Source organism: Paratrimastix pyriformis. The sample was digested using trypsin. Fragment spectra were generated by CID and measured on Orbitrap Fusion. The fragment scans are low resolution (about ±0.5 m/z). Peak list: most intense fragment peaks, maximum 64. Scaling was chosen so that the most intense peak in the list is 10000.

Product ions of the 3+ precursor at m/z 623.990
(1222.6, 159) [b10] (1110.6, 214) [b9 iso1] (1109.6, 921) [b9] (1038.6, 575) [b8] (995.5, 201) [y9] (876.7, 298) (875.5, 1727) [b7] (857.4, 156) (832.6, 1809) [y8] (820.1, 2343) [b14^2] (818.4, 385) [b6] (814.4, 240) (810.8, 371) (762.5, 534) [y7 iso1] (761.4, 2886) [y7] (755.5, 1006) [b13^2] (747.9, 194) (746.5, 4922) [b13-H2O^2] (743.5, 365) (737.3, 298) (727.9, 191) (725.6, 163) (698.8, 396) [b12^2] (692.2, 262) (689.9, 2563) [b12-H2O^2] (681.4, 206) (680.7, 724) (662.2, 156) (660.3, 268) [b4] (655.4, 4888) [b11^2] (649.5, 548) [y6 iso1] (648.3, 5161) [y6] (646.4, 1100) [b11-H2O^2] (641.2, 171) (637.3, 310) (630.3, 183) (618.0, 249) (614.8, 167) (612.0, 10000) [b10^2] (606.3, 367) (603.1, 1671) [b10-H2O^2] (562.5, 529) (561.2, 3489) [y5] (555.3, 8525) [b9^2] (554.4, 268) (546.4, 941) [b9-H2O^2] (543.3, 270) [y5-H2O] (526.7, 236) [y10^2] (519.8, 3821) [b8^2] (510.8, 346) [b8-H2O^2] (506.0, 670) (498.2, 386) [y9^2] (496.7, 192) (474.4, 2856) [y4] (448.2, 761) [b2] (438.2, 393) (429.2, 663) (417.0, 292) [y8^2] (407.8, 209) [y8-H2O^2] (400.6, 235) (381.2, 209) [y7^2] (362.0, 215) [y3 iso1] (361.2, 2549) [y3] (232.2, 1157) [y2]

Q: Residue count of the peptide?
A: The peptide has 16 residues.

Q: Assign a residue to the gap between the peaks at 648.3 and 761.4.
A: A gap of 113.1 fits leucine or isoleucine (L/I), residue mass 113.1.

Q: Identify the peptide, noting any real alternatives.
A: [+229.1629]-AFPDGTGYALSSIEGR
Probability correct: 0.99

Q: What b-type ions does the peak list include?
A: b2, b4, b6, b7, b8, b9, b10, b11, b12, b13 and b14.

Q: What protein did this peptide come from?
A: Mitotic checkpoint protein BUB3.1 (PAPYR_1510, A0ABQ8UUT2), residues 183 to 198.

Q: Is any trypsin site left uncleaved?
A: No missed sites.